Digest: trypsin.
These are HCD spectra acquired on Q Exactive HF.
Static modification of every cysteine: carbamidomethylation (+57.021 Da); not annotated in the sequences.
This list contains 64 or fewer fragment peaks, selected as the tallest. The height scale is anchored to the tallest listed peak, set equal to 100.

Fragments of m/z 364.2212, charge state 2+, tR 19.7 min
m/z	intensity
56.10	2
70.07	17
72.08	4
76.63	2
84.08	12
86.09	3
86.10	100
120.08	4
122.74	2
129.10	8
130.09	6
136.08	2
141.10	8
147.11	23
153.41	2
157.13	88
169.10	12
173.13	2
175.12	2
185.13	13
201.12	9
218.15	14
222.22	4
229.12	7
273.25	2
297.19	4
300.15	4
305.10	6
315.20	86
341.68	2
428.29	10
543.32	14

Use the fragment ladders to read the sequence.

Taking the precursor at m/z 364.2212 with its charge of 2+, we get a neutral mass of 726.428 Da.

Beginning at water plus a proton (19.018), read the y ions from the C-terminus:
y1 147.11: +128.09 = K
y2 218.15: +71.04 = A
y3 315.20: +97.05 = P
y4 428.29: +113.09 = L/I
y5 543.32: +115.03 = D
Beyond the last y ion, up to the whole peptide (MH+): 184.12 = perhaps A + L/I (order unknown)

Starting from a proton (1.007), the b series reads from the N-terminus:
b2 185.13: +184.12 = perhaps A + L/I (order unknown)
b3 300.15: +115.02 = D

These steps get as far as <184.12>DLPAK, leaving the gaps open. I and L are not distinguished.

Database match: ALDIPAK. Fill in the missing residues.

184.12: AL, 184.121 by calculation
The peptide's calculated mass is 726.428 Da.

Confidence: 0.99
Interpreted peaks: 86.10 is immonium L/I | 157.13 is a2 | 315.20 is y3 | 147.11 is y1 | 70.07 is immonium P | 218.15 is y2 | 543.32 is y5 | 185.13 is b2 | 84.08 is immonium K-NH3 | 169.10 is int. PA | 428.29 is y4 | 201.12 is y2-NH3 | 129.10 is y1-H2O | 141.10 is int. PA-CO | 229.12 is int. LD | 130.09 is y1-NH3 | 297.19 is y3-H2O | 300.15 is b3